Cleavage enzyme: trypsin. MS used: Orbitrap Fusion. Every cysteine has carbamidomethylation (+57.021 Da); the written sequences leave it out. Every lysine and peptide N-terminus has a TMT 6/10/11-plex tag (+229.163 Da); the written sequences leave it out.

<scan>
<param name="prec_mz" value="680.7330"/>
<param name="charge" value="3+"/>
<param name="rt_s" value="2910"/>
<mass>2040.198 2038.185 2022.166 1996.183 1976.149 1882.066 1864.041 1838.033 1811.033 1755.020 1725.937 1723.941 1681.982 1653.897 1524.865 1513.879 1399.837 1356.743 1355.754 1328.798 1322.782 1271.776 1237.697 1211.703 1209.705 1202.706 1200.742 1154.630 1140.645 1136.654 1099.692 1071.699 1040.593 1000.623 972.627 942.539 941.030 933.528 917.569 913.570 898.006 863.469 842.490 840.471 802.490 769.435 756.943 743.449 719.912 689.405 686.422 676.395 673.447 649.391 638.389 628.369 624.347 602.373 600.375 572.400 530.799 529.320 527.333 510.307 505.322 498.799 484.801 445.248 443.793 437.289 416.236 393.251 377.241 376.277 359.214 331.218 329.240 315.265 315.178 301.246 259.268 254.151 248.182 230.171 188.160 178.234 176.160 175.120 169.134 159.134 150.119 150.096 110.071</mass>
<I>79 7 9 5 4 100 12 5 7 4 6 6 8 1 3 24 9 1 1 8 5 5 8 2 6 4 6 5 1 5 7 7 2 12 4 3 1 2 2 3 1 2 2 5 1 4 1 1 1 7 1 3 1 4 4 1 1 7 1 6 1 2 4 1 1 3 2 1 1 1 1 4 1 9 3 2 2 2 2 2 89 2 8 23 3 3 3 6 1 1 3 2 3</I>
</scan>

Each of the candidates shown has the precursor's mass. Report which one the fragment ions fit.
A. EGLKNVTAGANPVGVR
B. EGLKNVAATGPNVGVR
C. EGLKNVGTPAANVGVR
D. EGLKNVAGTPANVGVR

A, EGLKNVTAGANPVGVR.

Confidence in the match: 90%
Annotation: 2040.198 = precursor, 1513.879 = b11, 230.171 = tag ion, 1000.623 = b5, 1399.837 = b10, 1328.798 = b9, 1681.982 = y15, 1071.699 = a6, 1099.692 = b6, 175.120 = y1, 1200.742 = b7, 1271.776 = b8, 840.471 = y9, 1154.630 = y12, 769.435 = y8, 972.627 = a5, 527.333 = y5, 359.214 = b1, 1040.593 = y11, 331.218 = a1, 529.320 = b3, 443.793 = b4++, 416.236 = b2, 510.307 = y5-NH3, 624.347 = y6-NH3